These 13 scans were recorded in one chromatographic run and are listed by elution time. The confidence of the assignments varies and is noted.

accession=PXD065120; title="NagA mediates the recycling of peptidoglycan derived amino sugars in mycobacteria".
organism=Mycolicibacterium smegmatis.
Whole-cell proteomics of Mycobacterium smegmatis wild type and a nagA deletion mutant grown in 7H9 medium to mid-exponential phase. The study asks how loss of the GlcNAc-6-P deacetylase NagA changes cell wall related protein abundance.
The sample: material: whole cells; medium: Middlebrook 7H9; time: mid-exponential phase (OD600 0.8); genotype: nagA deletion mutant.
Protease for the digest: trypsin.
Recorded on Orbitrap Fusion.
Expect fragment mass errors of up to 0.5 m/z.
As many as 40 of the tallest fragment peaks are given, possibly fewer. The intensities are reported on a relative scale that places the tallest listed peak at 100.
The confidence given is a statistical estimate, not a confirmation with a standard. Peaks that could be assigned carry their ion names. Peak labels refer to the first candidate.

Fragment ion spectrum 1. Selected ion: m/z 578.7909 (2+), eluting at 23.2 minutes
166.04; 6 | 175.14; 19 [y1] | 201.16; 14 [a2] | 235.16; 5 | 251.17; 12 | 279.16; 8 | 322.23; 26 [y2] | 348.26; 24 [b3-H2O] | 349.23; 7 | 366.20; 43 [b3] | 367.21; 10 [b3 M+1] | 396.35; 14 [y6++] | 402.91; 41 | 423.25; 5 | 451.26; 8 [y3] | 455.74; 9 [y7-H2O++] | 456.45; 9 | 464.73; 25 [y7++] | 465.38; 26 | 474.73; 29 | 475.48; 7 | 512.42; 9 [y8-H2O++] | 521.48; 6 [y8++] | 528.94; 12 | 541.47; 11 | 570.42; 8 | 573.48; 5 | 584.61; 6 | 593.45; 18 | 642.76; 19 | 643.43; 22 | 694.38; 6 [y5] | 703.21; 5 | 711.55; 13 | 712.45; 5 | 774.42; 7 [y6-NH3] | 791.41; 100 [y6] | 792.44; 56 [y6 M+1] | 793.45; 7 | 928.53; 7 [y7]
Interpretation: DIHPDKEFR, probability 99%

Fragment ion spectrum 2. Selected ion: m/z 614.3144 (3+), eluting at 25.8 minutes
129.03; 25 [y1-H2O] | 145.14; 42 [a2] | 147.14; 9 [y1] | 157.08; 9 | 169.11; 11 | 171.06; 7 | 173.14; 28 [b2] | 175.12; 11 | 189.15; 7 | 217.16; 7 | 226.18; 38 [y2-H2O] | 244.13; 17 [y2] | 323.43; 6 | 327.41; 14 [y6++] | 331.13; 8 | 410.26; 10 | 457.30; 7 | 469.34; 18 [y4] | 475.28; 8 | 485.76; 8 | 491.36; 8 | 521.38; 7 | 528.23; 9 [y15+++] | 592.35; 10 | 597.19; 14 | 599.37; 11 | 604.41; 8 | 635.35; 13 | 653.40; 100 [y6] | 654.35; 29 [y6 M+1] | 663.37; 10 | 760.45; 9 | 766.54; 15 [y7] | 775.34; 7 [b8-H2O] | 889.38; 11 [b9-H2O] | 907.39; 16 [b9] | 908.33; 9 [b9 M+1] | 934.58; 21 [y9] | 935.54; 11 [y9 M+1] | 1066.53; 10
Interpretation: TASTSESENPAIPSPKPK, probability 90%

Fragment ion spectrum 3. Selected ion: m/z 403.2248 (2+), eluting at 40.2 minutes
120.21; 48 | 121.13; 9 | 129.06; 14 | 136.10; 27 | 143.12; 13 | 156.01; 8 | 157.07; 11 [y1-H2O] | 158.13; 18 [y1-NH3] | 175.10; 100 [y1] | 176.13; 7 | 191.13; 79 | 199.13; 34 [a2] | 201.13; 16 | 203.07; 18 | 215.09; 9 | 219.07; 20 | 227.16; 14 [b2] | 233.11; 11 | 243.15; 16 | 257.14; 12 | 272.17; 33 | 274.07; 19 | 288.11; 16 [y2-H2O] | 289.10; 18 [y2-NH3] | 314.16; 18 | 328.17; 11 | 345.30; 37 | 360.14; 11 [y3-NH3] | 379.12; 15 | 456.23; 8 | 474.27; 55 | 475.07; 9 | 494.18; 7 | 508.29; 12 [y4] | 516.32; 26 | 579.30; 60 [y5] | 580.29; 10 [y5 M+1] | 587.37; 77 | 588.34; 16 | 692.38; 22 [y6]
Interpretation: ILAMAMR, probability 99%

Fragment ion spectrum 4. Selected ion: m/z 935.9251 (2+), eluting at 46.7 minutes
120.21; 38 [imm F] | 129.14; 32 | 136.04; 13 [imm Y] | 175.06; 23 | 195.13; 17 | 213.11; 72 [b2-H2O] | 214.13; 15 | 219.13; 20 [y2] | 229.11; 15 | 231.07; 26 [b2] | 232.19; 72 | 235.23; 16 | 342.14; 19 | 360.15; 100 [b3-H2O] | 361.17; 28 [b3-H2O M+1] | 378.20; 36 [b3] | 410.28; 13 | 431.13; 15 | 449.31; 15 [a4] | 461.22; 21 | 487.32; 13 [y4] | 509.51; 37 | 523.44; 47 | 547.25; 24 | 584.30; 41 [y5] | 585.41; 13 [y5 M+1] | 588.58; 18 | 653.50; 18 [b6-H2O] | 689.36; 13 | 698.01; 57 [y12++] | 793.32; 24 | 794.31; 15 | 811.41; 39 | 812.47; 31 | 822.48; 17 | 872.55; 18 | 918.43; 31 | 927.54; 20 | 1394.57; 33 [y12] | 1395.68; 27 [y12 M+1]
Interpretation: ETFVPPTNHTYPHMEA, probability 90%

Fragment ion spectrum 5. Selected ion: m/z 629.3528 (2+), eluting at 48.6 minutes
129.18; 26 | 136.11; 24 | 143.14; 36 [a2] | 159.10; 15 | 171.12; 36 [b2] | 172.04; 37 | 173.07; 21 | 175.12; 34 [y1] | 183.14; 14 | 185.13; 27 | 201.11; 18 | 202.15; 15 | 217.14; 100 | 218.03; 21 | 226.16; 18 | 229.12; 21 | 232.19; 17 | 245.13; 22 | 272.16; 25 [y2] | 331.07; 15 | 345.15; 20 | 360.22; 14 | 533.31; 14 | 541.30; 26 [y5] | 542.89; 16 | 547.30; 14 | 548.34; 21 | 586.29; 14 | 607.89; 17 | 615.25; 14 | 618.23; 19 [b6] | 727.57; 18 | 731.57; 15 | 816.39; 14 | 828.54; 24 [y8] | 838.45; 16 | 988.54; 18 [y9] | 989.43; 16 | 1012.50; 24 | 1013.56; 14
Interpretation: AVVC[Carbamidomethyl]STVGVLPR, probability 99%

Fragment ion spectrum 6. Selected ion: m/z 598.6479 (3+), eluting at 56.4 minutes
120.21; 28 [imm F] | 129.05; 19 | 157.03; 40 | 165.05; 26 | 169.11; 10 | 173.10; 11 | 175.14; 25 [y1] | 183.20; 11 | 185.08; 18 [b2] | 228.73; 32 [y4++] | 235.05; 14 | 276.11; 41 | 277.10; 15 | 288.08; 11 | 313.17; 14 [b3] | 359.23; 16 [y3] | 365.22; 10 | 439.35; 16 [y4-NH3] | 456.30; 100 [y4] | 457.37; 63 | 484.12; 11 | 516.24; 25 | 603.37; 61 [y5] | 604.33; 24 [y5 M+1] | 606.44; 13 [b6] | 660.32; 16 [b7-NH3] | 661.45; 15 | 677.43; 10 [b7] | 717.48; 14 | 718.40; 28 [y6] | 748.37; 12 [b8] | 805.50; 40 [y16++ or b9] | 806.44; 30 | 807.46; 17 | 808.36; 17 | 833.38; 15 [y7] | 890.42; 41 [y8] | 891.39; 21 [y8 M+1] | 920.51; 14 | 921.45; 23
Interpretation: AIQVHGAAGVGDDFPLAR, probability 99%

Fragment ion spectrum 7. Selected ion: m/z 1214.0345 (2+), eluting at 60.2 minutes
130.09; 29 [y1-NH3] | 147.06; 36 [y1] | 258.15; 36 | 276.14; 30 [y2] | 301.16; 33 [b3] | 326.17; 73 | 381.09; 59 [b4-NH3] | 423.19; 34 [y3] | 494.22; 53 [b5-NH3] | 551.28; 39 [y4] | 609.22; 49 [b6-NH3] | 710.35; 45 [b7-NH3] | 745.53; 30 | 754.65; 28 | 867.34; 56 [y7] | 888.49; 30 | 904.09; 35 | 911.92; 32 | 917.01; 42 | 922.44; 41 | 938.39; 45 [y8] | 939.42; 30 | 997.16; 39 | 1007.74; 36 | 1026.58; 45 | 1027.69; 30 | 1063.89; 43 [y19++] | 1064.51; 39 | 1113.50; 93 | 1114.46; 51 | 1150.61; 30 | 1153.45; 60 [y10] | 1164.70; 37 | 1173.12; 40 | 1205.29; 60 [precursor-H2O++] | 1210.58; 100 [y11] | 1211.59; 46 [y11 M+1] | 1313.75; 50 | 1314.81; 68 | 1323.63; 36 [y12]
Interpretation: QGDPLDTETM[Oxidation]IGSQASNDQFEK, probability 90%

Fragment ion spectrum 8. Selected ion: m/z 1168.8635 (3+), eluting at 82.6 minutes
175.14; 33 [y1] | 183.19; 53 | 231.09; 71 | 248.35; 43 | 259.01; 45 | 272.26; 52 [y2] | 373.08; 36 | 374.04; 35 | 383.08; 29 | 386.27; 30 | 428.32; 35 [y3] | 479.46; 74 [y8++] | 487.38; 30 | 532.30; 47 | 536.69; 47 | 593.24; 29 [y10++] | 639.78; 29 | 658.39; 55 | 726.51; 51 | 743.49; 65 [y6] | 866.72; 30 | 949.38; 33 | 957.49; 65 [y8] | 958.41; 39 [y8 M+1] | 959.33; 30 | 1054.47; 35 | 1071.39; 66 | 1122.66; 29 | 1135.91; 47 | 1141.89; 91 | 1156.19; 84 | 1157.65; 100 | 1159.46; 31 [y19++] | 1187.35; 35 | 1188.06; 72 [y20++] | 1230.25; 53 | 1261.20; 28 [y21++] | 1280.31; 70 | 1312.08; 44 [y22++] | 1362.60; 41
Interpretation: QFDGTGNYTFGLNEQSM[Oxidation]FHEIDVDSIDRPR, probability 90%

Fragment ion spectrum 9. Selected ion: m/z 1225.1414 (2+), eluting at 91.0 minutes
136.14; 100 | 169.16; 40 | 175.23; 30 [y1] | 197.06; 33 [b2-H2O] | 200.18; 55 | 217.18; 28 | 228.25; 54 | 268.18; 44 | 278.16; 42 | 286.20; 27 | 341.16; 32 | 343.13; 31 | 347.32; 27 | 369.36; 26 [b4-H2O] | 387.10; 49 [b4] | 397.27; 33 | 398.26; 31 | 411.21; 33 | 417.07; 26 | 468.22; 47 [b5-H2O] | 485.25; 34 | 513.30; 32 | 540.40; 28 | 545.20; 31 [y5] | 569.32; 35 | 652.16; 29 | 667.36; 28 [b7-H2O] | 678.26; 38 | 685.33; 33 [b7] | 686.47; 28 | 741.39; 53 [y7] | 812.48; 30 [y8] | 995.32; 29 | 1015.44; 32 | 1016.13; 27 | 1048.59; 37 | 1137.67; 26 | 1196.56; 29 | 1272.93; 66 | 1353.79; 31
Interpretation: TLGDVQAMPALESPQVAPVAEAVR, probability 90%

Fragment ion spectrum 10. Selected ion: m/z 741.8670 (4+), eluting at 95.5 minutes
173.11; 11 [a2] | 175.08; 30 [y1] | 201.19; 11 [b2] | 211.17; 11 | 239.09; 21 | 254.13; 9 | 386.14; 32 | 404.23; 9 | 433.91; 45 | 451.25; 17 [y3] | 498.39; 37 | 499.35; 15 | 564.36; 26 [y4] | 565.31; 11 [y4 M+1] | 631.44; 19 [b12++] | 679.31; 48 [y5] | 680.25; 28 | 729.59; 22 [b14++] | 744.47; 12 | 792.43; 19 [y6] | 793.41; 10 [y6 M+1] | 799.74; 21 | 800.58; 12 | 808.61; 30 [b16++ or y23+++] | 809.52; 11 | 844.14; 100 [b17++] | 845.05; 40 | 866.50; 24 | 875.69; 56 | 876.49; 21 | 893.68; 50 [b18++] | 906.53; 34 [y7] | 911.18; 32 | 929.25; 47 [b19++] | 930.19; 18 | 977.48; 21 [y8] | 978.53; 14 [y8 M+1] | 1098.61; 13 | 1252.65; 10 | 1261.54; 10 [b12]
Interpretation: TVFGHGYTFGGHPVSAAVAMANLDIFER, probability 99%

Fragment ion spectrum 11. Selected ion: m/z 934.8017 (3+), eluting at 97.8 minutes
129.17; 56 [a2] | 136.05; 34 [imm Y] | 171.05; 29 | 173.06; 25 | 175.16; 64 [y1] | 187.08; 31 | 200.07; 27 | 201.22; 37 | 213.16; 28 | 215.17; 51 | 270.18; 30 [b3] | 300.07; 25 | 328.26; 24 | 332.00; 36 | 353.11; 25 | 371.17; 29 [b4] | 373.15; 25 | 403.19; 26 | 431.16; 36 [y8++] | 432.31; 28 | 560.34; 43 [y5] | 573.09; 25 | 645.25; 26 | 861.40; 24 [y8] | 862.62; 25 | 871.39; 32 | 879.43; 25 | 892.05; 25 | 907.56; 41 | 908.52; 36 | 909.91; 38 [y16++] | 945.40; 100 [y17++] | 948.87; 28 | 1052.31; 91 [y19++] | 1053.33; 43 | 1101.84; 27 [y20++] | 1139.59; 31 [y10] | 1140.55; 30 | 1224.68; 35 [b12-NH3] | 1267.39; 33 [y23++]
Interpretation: GVITDDVTIAQQALTHYDVSDNASLR, probability 90%

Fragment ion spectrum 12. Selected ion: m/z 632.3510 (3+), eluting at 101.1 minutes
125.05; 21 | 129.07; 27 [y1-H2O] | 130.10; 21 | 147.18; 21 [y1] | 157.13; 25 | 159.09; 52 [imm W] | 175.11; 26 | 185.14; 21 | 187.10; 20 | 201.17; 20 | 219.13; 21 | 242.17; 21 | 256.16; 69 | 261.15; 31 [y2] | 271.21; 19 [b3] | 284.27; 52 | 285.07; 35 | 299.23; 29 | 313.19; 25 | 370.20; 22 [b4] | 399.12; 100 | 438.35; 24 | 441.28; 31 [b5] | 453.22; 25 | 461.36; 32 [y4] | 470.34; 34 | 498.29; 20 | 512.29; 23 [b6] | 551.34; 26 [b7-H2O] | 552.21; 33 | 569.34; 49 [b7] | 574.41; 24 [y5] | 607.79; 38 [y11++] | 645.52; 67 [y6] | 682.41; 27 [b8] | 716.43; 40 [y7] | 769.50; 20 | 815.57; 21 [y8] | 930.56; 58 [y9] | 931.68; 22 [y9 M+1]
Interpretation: QAAVAAGIPWDVAALSINK, probability 99%

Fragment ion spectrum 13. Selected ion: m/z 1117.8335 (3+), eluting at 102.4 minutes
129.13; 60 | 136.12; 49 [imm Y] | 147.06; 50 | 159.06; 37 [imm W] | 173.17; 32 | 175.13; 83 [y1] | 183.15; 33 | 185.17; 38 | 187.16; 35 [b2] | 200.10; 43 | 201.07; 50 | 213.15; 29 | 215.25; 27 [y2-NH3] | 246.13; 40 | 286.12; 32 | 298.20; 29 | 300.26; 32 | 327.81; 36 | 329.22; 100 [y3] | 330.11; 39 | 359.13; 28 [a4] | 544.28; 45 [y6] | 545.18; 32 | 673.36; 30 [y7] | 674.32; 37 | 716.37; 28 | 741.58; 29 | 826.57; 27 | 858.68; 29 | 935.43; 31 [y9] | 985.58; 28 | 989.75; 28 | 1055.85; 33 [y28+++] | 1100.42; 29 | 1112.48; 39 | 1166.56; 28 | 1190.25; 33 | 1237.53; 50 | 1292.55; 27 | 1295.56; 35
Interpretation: GEAEC[Carbamidomethyl]AHWVAQQLEEVGYETEYVESGAPGR, probability 60%